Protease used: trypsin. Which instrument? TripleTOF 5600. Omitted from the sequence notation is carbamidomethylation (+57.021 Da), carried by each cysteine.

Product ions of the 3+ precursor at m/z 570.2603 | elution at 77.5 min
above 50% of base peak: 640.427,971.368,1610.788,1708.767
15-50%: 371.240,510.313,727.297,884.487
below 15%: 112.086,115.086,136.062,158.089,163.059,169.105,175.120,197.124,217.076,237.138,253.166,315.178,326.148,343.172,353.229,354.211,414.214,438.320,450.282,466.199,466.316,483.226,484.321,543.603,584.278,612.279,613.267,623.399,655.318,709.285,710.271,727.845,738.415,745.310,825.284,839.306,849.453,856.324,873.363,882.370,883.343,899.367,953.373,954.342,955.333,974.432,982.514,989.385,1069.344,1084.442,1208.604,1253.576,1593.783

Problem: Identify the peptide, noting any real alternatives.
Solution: RGEAS[Phospho]EDEDIRPVR
Posterior probability: 99%

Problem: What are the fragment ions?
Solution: 175.120 -> y(1), 371.240 -> y(3), 640.427 -> y(5), 884.487 -> y(7), 343.172 -> b(3), 414.214 -> b(4), 825.284 -> b(7), 1069.344 -> b(9), 158.089 -> y(1)-NH3, 353.229 -> y(3)-H2O, 354.211 -> y(3)-NH3, 510.313 -> y(4)-NH3, 623.399 -> y(5)-NH3, 738.415 -> y(6)-NH3, 982.514 -> y(8)-NH3, 727.845 -> y(13)-H3PO4 2+, 326.148 -> b(3)-NH3, 483.226 -> b(5)-H3PO4, 612.279 -> b(6)-H3PO4, 727.297 -> b(7)-H3PO4, 971.368 -> b(9)-H3PO4, 1084.442 -> b(10)-H3PO4, 709.285 -> b(12)-H2O 2+, 315.178 -> a(3), 1708.767 -> prec, 466.316 -> int(IRPV), 112.086 -> R-NH3 immonium

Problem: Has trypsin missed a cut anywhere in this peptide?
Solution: 1 (after R1).

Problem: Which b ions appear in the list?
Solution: b3, b4, b7 and b9.